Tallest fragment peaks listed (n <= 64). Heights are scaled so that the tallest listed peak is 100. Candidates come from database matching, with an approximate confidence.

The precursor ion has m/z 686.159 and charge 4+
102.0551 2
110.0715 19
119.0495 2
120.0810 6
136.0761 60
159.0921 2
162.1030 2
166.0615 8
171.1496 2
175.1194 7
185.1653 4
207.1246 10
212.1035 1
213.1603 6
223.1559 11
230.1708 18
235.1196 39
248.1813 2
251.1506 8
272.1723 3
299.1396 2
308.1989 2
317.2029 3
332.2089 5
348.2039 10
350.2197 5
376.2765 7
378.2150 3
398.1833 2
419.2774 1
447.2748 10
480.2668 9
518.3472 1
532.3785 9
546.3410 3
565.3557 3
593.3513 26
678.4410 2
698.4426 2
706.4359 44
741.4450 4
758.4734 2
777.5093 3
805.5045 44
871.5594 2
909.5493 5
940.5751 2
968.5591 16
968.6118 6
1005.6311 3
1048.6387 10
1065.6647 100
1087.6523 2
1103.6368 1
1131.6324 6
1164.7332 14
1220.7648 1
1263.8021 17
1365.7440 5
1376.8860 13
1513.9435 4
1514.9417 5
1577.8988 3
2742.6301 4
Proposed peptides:
* [TMT6plex]-SYLLVYYPHIVVPPLPEK[TMT6plex]R | 99%
PTMs: a TMT 6/10/11-plex tag on the N-terminus and a TMT 6/10/11-plex tag on K18
Theoretical neutral mass: 2740.6086 Da
Share of listed intensity explained: 90%
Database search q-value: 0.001
Source protein: Sorting nexin-4 (SNX4, O95219)
Residues: 115-133
Order not shown by the fragments: P16-E17
Assignments: 102.0551 [immonium E], 110.0715 [immonium H], 136.0761 [immonium Y], 175.1194 [y1], 185.1653 [internal LV-CO], 207.1246 [internal PH-CO], 213.1603 [internal LV], 223.1559 [internal HI-CO], 230.1708 [intact tag], 235.1196 [internal PH], 251.1506 [internal HI], 308.1989 [internal PPL], 317.2029 [b1], 348.2039 [internal PHI], 350.2197 [internal HIV], 398.1833 [internal YPH], 447.2748 [internal PHIV], 480.2668 [b2], 532.3785 [y2], 546.3410 [internal PHIVV], 565.3557 [a3], 593.3513 [b3], 678.4410 [a4], 706.4359 [b4], 741.4450 [y4-NH3], 758.4734 [y4], 777.5093 [a5], 805.5045 [b5], 871.5594 [y5], 940.5751 [a6], 968.5591 [b6], 968.6118 [y6], 1048.6387 [y7-NH3], 1065.6647 [y7], 1103.6368 [a7], 1131.6324 [b7], 1164.7332 [y8], 1263.8021 [y9], 1365.7440 [b9], 1376.8860 [y10], 1513.9435 [y11], 1514.9417 [y11 M+1], 1577.8988 [b11]

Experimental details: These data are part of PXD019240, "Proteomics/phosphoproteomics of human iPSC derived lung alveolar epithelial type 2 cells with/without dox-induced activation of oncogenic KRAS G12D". Sample organism: Homo sapiens. Experimental condition: strain: iPSC line with NKX2-1 GFP and SFTPC tdTomato reporters; material: iPSC-derived alveolar epithelial type 2 cells; genotype: doxycycline-inducible KRAS G12D in AAVS1; extract: whole proteome; tmt mix: doxycycline vs vehicle. The enzyme used for digestion was trypsin. The experiment used Q Exactive HF-X as its mass spectrometer. Peaks come from MaxQuant's processed lists, in which most multiply charged fragments are given as 1+.